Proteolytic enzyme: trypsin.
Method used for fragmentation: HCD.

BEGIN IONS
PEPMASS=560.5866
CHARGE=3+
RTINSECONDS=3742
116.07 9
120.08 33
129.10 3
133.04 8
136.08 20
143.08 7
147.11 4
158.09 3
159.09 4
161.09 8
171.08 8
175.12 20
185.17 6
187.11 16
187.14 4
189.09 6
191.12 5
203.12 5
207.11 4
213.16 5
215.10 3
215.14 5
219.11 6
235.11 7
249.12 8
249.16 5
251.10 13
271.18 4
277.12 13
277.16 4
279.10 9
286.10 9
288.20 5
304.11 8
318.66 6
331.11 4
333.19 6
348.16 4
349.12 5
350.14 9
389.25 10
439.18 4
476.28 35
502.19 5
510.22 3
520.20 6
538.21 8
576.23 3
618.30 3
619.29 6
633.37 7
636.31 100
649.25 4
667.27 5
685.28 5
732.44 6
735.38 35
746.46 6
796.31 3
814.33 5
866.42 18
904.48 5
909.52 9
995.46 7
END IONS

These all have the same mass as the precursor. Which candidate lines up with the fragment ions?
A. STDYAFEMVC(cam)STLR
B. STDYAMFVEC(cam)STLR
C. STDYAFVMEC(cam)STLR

Chosen: A (STDYAFEMVC(cam)STLR).

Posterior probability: 0.99
Ion assignments:
- 175.12: y1 +R
- 288.20: y2 +L
- 389.25: y3 +T
- 476.28: y4 +S
- 636.31: y5 +C(cam)
- 318.66: y5²⁺
- 735.38: y6 +V
- 866.42: y7 +M
- 995.46: y8 +E
- 189.09: b2 +ST
- 304.11: b3 +D
- 538.21: b5 +YA
- 685.28: b6 +F
- 814.33: b7 +E
- 158.09: y1-NH3
- 271.18: y2-NH3
- 618.30: y5-H2O
- 619.29: y5-NH3
- 171.08: b2-H2O
- 286.10: b3-H2O
- 520.20: b5-H2O
- 667.27: b6-H2O
- 796.31: b7-H2O
- 161.09: a2
- 510.22: a5
- 187.14: int(TL-CO)
- 191.12: int(AF-CO)
- 207.11: int(YA-CO)
- 215.14: int(TL)
- 219.11: int(AF)
- 235.11: int(YA)
- 249.12: int(FE-CO)
- 251.10: int(DY-CO)
- 277.12: int(FE)
- 279.10: int(DY)
- 331.11: int(C(cam)ST-H2O)
- 348.16: int(AFE)
- 349.12: int(C(cam)ST)
- 350.14: int(DYA)
- 120.08: Imm-F
- 133.04: Imm-C(cam)
- 136.08: Imm-Y